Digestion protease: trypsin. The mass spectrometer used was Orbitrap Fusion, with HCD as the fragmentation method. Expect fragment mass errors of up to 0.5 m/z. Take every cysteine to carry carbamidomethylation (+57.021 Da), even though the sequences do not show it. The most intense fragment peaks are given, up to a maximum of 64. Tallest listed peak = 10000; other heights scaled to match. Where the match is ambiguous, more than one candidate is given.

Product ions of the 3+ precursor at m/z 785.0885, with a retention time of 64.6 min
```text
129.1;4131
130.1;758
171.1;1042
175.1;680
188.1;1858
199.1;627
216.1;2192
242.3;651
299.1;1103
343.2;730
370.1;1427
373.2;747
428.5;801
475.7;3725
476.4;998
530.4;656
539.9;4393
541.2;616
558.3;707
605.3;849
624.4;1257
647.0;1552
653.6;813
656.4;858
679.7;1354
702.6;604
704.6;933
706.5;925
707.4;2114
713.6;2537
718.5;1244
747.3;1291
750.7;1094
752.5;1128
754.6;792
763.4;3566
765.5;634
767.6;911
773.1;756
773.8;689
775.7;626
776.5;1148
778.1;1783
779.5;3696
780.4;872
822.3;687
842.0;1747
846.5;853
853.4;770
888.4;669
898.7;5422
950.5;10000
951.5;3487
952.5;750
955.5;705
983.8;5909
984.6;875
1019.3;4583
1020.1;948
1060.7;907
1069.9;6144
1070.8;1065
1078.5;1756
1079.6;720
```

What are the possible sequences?
1) NTTAGIIKFDTIKPTQSFQSR (almost certain)

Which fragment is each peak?
mz,ion
175.1,y1
188.1,a2
199.1,b2-NH3
216.1,b2
299.1,b3-H2O
370.1,b4-H2O
373.2,y3-NH3
475.7,y8^2
530.4,a6
539.9,y9^2
541.2,b6-NH3
558.3,b6
624.4,y5
647.0,y11^2
656.4,y17^3
679.7,y18^3
702.6,b13^2
704.6,y12^2
713.6,y19^3
747.3,y20^3
752.5,y6
778.1,y13^2
779.5,p-H2O^3
842.0,y14^2
853.4,y7
898.7,y15^2
950.5,y8
951.5,y8+i
983.8,y17^2
1019.3,y18^2
1060.7,y19-H2O^2 or y9-H2O
1069.9,y19^2
1078.5,y9
1079.6,y9+i

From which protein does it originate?
TonB-dependent receptor (SB4_16435, A0A147ILI2, Sphingomonas sanguinis), residues 164 to 184; number of other genes with the same peptide: 4.

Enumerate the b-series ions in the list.
b2, b6 and b13.

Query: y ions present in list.
y1, y5, y6, y7, y8, y9, y11, y12, y13, y14, y15, y17, y18, y19 and y20.

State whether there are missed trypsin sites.
1: after K8.